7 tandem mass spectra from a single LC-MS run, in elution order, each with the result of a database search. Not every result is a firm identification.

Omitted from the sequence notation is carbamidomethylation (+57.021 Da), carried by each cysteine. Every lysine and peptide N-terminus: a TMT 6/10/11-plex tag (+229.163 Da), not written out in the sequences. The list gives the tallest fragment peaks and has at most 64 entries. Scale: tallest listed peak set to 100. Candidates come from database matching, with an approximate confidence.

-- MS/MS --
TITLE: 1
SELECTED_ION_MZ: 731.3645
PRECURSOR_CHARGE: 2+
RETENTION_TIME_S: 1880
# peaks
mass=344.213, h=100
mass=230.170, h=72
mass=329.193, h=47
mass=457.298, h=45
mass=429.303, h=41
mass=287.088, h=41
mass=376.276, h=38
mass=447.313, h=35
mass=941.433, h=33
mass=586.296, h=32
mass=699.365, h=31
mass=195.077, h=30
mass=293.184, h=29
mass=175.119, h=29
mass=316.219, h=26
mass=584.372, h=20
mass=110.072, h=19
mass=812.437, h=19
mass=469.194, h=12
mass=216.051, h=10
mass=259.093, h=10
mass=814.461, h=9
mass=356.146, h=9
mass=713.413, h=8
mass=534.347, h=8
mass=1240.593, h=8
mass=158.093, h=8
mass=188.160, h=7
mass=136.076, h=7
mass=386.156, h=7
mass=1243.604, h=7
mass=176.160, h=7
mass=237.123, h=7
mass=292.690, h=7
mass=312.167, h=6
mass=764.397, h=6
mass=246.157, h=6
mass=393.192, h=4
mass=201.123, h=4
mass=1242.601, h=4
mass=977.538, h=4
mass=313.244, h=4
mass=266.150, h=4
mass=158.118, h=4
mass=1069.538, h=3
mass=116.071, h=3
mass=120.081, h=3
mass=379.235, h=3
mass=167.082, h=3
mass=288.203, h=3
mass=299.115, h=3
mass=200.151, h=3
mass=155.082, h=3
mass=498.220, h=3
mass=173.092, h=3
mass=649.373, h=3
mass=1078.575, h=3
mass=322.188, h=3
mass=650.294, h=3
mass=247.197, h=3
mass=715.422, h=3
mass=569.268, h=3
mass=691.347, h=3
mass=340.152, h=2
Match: NIPE(+14.02)DAADM(+15.99)AR, moderate; NIPED(+14.02)AADM(+15.99)AR, very low
Protein: Bifunctional purine biosynthesis protein ATIC (Atic, Q9CWJ9); Organism: Mus musculus
What each peak is (best match):
  158.093 y1-NH3
  175.119 y1
  230.170 tag ion
  246.157 y2
  316.219 a1
  329.193 y3-CH4SO
  344.213 b1
  356.146 internal PE(+14.02)D
  393.192 y3
  429.303 a2
  457.298 b2
  498.220 internal PE(+14.02)DAA
  586.296 y6-CH4SO
  650.294 y6
  699.365 p-CH4SO++
  812.437 b5
  941.433 y9-CH4SO
  1069.538 b8

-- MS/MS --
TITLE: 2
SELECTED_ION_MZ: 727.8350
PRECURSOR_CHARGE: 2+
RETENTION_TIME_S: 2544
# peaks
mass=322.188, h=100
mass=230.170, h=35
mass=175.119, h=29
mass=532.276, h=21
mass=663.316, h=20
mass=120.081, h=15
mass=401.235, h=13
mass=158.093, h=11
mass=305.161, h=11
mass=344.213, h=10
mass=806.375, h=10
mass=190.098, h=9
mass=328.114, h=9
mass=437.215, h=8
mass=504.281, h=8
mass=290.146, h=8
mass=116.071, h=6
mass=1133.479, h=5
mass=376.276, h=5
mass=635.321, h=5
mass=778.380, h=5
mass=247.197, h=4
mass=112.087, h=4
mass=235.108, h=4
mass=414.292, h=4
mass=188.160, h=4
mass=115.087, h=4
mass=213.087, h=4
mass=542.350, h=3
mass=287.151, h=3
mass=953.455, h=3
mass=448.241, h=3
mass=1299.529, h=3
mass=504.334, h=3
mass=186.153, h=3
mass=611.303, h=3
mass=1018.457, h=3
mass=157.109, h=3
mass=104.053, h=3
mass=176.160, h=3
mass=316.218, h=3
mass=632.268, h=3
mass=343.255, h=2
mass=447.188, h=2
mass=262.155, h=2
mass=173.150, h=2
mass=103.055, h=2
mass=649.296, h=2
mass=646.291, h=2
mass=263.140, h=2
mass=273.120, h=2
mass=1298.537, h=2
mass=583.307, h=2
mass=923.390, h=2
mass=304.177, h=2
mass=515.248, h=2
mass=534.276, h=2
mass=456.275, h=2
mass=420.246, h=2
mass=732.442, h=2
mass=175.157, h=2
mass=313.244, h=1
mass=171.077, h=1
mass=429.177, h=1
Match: unknown

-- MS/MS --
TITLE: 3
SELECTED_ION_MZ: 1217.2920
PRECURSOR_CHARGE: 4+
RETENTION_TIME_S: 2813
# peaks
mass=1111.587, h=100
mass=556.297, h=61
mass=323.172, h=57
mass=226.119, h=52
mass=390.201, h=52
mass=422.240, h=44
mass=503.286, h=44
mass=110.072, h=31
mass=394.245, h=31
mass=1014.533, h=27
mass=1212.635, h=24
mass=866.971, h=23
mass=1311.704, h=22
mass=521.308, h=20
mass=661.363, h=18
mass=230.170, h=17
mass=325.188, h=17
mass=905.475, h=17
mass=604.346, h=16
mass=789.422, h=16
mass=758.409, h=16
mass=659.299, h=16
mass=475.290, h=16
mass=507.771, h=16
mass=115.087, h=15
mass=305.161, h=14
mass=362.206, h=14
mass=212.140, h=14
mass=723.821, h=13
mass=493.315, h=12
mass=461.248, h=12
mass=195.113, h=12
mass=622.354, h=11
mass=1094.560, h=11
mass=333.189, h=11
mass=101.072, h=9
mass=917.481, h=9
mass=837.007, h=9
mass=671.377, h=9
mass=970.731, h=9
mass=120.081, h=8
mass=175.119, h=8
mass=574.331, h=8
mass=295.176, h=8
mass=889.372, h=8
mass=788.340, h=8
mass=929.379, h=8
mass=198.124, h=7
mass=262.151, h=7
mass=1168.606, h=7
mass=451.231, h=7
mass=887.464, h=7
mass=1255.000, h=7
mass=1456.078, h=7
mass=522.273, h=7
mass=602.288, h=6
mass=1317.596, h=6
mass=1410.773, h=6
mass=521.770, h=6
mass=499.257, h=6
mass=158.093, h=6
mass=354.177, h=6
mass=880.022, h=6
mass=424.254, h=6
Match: CIPASFHCDEESDCPDRSDEFGCMPPQVVTPPQQSIQASR picked at isotope +2, very high
Matched intensity: 85%; Protein: Basement membrane-specific heparan sulfate proteoglycan core protein (Hspg2, Q05793); Organism: Mus musculus
What each peak is:
  101.072 Imm-Q
  110.072 Imm-H
  120.081 Imm-F
  158.093 y1-NH3
  175.119 y1
  195.113 internal PP
  198.124 internal PQ-CO
  226.119 internal PQ
  230.170 tag ion
  262.151 y2
  323.172 internal PPQ
  325.188 internal PQV
  333.189 y3
  354.177 internal PQQ
  362.206 a1
  390.201 b1
  422.240 internal PPQV
  424.254 internal PQVV
  451.231 internal PPQQ
  461.248 y4
  475.290 a2
  499.257 y9-NH3++
  503.286 b2
  507.771 y9++
  521.308 internal PPQVV
  521.770 b7++
  522.273 b7++ isotope
  556.297 y10++
  574.331 y5
  622.354 internal PPQVVT
  659.299 b9++
  661.363 y6
  671.377 b4
  723.821 b10++
  758.409 b5
  788.340 b11++
  789.422 y7
  866.971 y16++
  887.464 b6-H2O
  889.372 b13++
  905.475 b6
  917.481 y8
  1014.533 y9
  1094.560 y10-NH3
  1111.587 y10
  1212.635 y11
  1311.704 y12
  1317.596 b9
  1410.773 y13

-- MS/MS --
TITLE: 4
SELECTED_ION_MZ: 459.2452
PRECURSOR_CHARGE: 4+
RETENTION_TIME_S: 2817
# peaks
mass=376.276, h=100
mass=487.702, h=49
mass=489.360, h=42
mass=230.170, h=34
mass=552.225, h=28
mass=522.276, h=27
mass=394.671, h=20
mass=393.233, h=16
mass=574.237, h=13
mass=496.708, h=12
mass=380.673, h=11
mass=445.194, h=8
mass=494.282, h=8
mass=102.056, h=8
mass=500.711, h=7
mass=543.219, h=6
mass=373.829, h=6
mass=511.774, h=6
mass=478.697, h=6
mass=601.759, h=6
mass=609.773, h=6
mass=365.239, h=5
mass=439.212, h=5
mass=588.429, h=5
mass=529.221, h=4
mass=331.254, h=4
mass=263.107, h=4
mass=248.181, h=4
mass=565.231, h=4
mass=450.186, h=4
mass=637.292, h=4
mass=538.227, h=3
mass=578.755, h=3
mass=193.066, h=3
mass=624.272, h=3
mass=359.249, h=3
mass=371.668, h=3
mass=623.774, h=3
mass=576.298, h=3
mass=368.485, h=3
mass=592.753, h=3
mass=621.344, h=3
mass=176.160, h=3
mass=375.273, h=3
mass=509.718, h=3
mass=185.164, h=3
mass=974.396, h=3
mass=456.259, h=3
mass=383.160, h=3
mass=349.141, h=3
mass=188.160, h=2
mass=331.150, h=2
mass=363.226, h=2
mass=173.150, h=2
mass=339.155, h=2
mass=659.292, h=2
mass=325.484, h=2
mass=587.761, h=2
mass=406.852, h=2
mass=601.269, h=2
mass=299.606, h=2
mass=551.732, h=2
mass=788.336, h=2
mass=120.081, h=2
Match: unknown

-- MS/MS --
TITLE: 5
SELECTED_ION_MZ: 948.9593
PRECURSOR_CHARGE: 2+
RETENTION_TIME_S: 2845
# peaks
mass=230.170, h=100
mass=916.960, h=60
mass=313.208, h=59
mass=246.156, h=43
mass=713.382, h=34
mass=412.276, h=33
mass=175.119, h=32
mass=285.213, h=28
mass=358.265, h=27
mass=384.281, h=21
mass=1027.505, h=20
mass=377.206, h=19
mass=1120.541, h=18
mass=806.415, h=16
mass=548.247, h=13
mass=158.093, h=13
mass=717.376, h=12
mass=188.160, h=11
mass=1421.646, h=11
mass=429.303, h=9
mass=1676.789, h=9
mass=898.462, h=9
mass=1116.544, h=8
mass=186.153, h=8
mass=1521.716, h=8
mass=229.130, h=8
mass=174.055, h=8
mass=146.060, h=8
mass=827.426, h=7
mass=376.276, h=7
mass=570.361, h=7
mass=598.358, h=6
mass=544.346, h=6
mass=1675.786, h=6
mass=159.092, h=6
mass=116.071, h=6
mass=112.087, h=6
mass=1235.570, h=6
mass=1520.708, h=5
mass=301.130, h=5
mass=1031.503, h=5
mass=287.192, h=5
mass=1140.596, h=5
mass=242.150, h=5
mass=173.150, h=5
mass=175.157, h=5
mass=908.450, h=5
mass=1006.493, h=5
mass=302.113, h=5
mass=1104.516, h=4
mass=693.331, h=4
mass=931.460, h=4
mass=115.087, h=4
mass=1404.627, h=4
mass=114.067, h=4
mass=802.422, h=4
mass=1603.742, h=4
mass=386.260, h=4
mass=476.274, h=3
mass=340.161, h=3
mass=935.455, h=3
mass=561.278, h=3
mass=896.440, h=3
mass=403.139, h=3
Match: M(+15.99)VWDNAEIQW(+3.99)EAR, moderate
What each peak is:
  112.087 Imm-R-NH3
  158.093 y1-NH3
  159.092 Imm-W
  175.119 y1
  229.130 y2-NH3
  230.170 tag ion
  246.156 y2
  377.206 b1
  412.276 b2-CH4SO
  476.274 b2
  548.247 y4-NH3
  598.358 b3-CH4SO
  693.331 y5
  713.382 b4-CH4SO
  806.415 y6
  827.426 b5-CH4SO
  898.462 b6-CH4SO
  916.960 p-CH4SO++
  935.455 y7
  1006.493 y8
  1027.505 b7-CH4SO
  1120.541 y9
  1140.596 b8-CH4SO
  1235.570 y10
  1404.627 y11-NH3
  1421.646 y11
  1520.708 y12
  1521.716 y12 isotope

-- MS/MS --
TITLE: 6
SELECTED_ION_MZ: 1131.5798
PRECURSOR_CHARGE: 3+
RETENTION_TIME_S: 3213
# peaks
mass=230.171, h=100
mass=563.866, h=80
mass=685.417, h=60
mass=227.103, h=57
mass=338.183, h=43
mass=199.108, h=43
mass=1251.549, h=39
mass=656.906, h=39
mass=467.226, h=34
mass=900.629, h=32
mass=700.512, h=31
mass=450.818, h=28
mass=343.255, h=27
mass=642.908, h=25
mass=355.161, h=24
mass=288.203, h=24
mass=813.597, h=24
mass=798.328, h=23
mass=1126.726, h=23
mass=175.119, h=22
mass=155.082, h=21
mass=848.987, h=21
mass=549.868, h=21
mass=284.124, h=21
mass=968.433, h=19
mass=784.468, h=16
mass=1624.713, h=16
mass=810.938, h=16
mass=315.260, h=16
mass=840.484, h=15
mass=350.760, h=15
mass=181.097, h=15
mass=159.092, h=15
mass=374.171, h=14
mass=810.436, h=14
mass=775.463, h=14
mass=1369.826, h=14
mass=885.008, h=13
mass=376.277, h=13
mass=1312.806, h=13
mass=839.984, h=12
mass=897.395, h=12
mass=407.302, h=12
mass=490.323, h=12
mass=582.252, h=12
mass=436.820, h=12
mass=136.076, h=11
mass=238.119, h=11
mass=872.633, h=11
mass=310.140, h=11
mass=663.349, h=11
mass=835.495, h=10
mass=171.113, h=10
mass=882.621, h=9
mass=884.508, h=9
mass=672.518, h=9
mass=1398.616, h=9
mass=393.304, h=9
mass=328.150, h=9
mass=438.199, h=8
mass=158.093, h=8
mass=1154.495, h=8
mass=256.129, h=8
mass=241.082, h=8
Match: LKLSPEWGPTEAPEFPGEAVSEDEYR picked at isotope +1, very high
Matched intensity: 86%; Protein: Obscurin (Obscn, A2AAJ9); Organism: Mus musculus
What each peak is:
  136.076 Imm-Y
  155.082 internal GP
  158.093 y1-NH3
  159.092 Imm-W
  171.113 internal AV
  175.119 y1
  181.097 internal PT-H2O
  199.108 internal PT
  227.103 internal PE
  230.171 tag ion
  238.119 internal GPT-H2O
  256.129 internal GPT
  284.124 internal PGE
  310.140 internal PTE-H2O
  315.260 a1
  328.150 internal PTE
  338.183 y2
  343.255 b1
  350.760 b2++
  355.161 internal PGEA
  374.171 internal PEF
  407.302 b3++
  450.818 b4++
  467.226 y3
  563.866 b6++
  582.252 y4
  656.906 b7++
  672.518 a2
  685.417 b8++
  700.512 b2
  775.463 b10-H2O++
  784.468 b10++
  798.328 y6
  813.597 b3
  839.984 b11-H2O++
  840.484 b11-H2O++ isotope
  848.987 b11++
  872.633 a4
  882.621 b4-H2O
  884.508 b12++
  885.008 b12++ isotope
  897.395 y7
  900.629 b4
  968.433 y8
  1126.726 b6
  1154.495 y10
  1251.549 y11
  1312.806 b7
  1369.826 b8
  1398.616 y12
  1624.713 y14

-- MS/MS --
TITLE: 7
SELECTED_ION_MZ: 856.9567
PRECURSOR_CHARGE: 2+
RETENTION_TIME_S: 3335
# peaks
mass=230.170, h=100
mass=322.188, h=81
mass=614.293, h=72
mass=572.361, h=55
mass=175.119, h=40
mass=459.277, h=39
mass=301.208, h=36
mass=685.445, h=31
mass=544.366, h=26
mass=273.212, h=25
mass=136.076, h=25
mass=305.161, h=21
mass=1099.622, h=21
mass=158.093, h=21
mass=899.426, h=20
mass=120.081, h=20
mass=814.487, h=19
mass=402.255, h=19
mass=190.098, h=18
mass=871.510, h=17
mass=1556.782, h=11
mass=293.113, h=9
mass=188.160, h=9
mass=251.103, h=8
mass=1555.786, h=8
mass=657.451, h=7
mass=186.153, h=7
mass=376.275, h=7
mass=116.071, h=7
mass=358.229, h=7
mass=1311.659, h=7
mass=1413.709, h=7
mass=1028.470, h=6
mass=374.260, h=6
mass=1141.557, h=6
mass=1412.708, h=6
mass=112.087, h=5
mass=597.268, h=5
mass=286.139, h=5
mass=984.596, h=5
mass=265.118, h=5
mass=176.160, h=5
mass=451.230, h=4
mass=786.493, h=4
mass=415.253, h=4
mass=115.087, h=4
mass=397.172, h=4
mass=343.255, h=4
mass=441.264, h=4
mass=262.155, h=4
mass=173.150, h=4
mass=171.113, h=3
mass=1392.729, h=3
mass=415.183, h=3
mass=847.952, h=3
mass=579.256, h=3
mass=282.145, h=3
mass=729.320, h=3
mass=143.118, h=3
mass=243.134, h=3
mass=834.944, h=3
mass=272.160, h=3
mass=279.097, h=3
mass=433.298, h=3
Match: ATGLIEGLDYQ(+0.98)FR, very high
Matched intensity: 87%; Protein: Titin (Ttn, A2ASS6); Organism: Mus musculus
What each peak is:
  112.087 Imm-R-NH3
  120.081 Imm-F
  136.076 Imm-Y
  143.118 internal GL-CO
  158.093 y1-NH3
  171.113 internal GL
  175.119 y1
  230.170 tag ion
  243.134 internal IE
  251.103 internal DY-CO
  265.118 internal YQ(+0.98)-CO
  272.160 internal TGL
  273.212 a1
  279.097 internal DY
  286.139 internal GLD
  293.113 internal YQ(+0.98)
  301.208 b1
  305.161 y2-NH3
  322.188 y2
  374.260 a2
  402.255 b2
  415.183 internal EGLD
  441.264 b3-H2O
  451.230 y3
  459.277 b3
  544.366 a4
  572.361 b4
  597.268 y4-NH3
  614.293 y4
  657.451 a5
  685.445 b5
  729.320 y5
  786.493 a6
  814.487 b6
  847.952 p-H2O++
  871.510 b7
  899.426 y7
  984.596 b8
  1028.470 y8
  1099.622 b9
  1141.557 y9
  1311.659 y11
  1412.708 y12
  1413.709 y12 isotope

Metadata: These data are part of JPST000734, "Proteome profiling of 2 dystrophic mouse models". The biological source of the sample is Mus musculus. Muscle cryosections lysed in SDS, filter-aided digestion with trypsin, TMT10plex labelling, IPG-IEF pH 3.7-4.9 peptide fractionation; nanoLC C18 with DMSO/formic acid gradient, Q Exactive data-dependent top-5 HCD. The sample: strain: C57BL/6 background; material: tibialis anterior muscle; health: mixed: healthy and Duchenne muscular dystrophy models; multiplexed genotypes: wild type, mdx, mdx52 (3 mice each); fraction: IEF fraction 26. The digestion used trypsin. For these measurements the instrument was Q Exactive and fragmentation was done by HCD.